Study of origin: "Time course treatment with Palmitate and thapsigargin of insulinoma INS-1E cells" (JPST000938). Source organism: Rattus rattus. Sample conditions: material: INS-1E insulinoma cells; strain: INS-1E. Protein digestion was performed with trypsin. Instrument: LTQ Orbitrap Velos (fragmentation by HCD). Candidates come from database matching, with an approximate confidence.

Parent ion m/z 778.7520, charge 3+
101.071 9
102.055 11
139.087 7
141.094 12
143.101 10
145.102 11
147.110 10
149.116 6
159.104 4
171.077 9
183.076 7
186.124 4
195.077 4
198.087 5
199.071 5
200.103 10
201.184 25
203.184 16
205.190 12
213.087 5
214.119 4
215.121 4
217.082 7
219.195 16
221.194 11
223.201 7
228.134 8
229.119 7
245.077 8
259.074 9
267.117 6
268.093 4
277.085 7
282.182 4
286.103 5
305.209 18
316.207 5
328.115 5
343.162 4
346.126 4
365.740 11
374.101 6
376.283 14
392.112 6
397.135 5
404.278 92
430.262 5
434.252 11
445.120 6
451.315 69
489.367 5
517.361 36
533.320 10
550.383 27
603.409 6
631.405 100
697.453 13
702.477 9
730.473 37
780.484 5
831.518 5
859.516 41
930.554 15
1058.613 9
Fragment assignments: 631.405 (b3), 404.278 (b1), 451.315 (y1), 859.516 (b5), 730.473 (b4), 517.361 (b2), 550.383 (y2), 305.209 (tag ion), 930.554 (b6), 376.283 (a1), 697.453 (y3), 102.055 (immonium E), 200.103 (int AQ), 702.477 (a4), 1058.613 (b7), 101.071 (immonium Q), 259.074 (int EM[+15.9949]-18), 245.077 (int DE), 228.134 (int LN), 277.085 (int EM[+15.9949]), 229.119 (int VE), 217.082 (int TD), 374.101 (int DEM[+15.9949]-18), 392.112 (int DEM[+15.9949]), 603.409 (a3), 199.071 (int TD-18), 328.115 (int TDE-18), 780.484 (y4-64), 831.518 (a5), 489.367 (a2), 346.126 (int TDE), 214.119 (int NV), 343.162 (int NVE), 186.124 (int NV-28)
What it could be:
#1 [+304.2054]-VLNVEAQSTDEM[+15.9949]FVK[+304.2054] 0.99
Molecular formula: C88[13C]14H168N24[15N]2O33S; Calculated monoisotopic mass: 2333.2398 Da; Share of listed intensity explained: 71%; Bonds covered: 10 of 14; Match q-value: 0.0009; Protein match: Leukocyte surface antigen CD47 (Cd47, P97829); Observed mass: 2333.234 Da; Order taken from the database: S8-M12